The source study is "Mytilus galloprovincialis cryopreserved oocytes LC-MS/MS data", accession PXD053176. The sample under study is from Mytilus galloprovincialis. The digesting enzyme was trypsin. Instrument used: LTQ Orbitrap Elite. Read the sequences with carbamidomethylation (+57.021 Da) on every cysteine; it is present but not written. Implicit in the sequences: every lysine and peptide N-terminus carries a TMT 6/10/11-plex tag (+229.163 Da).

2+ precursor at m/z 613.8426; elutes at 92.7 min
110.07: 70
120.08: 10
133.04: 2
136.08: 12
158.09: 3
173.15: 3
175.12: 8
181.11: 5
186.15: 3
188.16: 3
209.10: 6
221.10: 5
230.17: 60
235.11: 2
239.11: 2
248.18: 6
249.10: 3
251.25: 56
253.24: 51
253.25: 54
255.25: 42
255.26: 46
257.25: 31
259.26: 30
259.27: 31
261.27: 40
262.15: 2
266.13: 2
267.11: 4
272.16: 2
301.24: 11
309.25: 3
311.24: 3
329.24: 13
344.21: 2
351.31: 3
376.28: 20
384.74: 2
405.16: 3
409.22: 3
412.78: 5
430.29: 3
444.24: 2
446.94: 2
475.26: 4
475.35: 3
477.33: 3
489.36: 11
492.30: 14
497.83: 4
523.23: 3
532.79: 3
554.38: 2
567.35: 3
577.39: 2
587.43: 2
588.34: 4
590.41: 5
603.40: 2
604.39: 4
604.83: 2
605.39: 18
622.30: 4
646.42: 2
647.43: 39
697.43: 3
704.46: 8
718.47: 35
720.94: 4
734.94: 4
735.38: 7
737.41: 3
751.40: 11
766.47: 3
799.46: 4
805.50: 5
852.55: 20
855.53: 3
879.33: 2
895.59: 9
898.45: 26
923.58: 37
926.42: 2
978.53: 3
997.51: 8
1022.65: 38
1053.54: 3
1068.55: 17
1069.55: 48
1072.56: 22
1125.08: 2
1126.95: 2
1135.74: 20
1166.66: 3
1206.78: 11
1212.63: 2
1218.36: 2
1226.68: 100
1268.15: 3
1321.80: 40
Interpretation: VYIVTCSR (probable)
Mods: only the fixed ones; Bonds covered: 7 of 7; Protein: Polypeptide N-acetylgalactosaminyltransferase (MGAL_10B040723, A0A8B6DIB2); Residues: 360-367; Observed mass: 1225.671 Da
Annotated peaks: 133.04 [Imm-C(cam)], 136.08 [Imm-Y], 158.09 [y1-NH3], 175.12 [y1], 230.17 [whole tag], 262.15 [y2], 301.24 [a1], 329.24 [b1], 405.16 [y3-NH3], 492.30 [b2], 523.23 [y4], 577.39 [a3], 604.83 [p-H2O(2+)], 605.39 [b3], 622.30 [y5], 704.46 [b4], 735.38 [y6], 805.50 [b5], 898.45 [y7], 1226.68 [p]